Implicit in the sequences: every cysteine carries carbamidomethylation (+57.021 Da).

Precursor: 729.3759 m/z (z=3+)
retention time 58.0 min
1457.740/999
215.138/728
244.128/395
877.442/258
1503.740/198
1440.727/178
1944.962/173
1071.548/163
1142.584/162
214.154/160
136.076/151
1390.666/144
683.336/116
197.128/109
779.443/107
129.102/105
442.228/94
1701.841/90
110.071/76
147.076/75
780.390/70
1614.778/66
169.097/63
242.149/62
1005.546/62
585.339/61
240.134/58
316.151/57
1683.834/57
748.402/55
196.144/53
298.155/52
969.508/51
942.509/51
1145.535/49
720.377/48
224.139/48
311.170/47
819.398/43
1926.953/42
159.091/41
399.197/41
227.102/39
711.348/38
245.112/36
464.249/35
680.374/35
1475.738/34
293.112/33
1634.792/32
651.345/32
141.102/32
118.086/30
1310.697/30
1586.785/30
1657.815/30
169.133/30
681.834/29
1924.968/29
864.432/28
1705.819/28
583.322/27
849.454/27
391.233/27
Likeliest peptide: QLPAAAPDKTEVTGDHIPTPQ
Confidence in the match: high, 90%
Competing matches: -
Modified residues: none
Theoretical neutral mass: 2185.1015 Da
Precursor error: +2.0 ppm
Share of listed intensity explained: 23%
Bond coverage: 6 of 20
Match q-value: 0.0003
Source protein: cAMP-regulated phosphoprotein 19 (Arpp19, P56212)
Observed mass: 2185.106 Da
Peak annotations: 147.08 y(1), 244.13 y(2), 442.23 y(4), 1634.79 y(15), 1705.82 y(16), 1944.96 y(19), 242.15 b(2), 227.10 y(2)-NH3, 1926.95 y(19)-H2O, 224.14 b(2)-H2O, 464.25 b(5)-NH3, 1614.78 b(16)-NH3, 1924.97 b(19)-H2O, 214.15 a(2), 240.13 int PAA, 311.17 int PAAA, 110.07 immonium H

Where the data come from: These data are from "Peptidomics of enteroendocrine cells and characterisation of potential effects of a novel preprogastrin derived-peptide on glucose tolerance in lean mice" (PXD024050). Organism: Mus musculus. The peptides were analyzed without enzymatic digestion. Spectrometer: Q Exactive.